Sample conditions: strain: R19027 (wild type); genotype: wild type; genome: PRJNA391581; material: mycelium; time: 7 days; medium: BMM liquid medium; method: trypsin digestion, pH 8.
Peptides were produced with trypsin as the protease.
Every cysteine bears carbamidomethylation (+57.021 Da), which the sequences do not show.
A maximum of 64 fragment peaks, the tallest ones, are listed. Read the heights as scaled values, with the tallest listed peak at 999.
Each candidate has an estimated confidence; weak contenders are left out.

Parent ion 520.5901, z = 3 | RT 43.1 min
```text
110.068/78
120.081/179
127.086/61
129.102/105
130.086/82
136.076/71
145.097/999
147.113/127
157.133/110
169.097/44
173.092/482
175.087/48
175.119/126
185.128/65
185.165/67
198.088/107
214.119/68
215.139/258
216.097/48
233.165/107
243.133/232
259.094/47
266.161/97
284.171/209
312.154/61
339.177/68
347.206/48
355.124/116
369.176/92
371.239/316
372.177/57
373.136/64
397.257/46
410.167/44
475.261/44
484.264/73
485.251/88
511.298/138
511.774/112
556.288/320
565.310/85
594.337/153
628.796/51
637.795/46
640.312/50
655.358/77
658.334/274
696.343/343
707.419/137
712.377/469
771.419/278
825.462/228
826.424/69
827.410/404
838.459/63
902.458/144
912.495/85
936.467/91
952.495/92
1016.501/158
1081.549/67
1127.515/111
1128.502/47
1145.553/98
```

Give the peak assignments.
y1 +K 147.113 | y2 +H 284.171 | y3 +L 397.257 | y4 +N 511.298 | y5 +M(+15.99) 658.334 | y6 +L 771.419 | y7 +M 902.458 | y8 +N 1016.501 | y9 +E 1145.553 | y10²⁺ +E 637.795 | b2 +TA 173.092 | y1-H2O 129.102 | y1-NH3 130.086 | y2-H2O 266.161 | y5-CH4SO 594.337 | y6-CH4SO 707.419 | y7-CH4SO 838.459 | y9-CH4SO 1081.549 | y10-H2O²⁺ 628.796 | a2 145.097 | int EEN-H2O 355.124 | int LEE 372.177 | int EEN 373.136

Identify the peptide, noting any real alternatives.
TALEENMLM(+15.99)NLHK
Confidence: 99%
Alternatives: -

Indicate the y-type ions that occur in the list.
y1, y2, y3, y4, y5, y6, y7, y8, y9 and y10.

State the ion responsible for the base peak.
That peak, m/z 145.097, is a2: the first 2 residues (TA), charge 1+, minus CO.